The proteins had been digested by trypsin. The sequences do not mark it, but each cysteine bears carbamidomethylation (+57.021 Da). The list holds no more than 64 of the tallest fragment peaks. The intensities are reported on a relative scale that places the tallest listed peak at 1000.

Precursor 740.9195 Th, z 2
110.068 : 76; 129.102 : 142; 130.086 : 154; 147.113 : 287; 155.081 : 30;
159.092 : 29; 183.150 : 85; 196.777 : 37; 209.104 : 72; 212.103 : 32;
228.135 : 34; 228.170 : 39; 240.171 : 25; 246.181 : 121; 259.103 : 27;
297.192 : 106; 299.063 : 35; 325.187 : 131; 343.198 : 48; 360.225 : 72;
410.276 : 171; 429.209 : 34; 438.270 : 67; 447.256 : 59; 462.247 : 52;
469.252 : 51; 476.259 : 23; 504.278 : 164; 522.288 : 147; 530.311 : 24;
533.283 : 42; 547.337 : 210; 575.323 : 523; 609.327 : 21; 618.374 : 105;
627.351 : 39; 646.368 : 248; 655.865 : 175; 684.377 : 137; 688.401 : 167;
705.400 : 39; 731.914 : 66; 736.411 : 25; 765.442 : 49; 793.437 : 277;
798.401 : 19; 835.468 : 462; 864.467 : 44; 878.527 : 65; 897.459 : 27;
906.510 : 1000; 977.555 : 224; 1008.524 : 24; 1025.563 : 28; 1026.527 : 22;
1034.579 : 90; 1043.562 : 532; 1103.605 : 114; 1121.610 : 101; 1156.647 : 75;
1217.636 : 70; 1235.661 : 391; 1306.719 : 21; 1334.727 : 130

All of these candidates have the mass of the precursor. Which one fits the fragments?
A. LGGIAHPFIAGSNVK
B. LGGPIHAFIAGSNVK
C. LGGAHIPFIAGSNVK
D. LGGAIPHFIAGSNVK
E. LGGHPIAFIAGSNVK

B fits best. b and y ion matches: 20 for A, 25 for B, 20 for C, 20 for D and 21 for E.

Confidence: 0.99
Peak annotations: 147.113 [y(1)]; 246.181 [y(2)]; 360.225 [y(3)]; 447.256 [y(4)]; 504.278 [y(5)]; 688.401 [y(7)]; 835.468 [y(8)]; 1043.562 [y(10)]; 522.288 [y(10)++]; 1156.647 [y(11)]; 627.351 [y(12)++]; 655.865 [y(13)++]; 684.377 [y(14)++]; 228.135 [b(3)]; 325.187 [b(4)]; 438.270 [b(5)]; 575.323 [b(6)]; 646.368 [b(7)]; 793.437 [b(8)]; 906.510 [b(9)]; 977.555 [b(10)]; 1034.579 [b(11)]; 1121.610 [b(12)]; 1235.661 [b(13)]; 1334.727 [b(14)]; 129.102 [y(1)-H2O]; 130.086 [y(1)-NH3]; 228.170 [y(2)-H2O]; 343.198 [y(3)-NH3]; 1025.563 [y(10)-H2O]; 1026.527 [y(10)-NH3]; 1103.605 [b(12)-H2O]; 1217.636 [b(13)-H2O]; 609.327 [b(13)-H2O++]; 297.192 [a(4)]; 410.276 [a(5)]; 547.337 [a(6)]; 618.374 [a(7)]; 765.442 [a(8)]; 878.527 [a(9)]; 1306.719 [a(14)]; 731.914 [prec-H2O++]; 155.081 [internal-GP]; 209.104 [internal-HA]; 212.103 [internal-GGP]; 259.103 [internal-GSN]; 469.252 [internal-IHAF]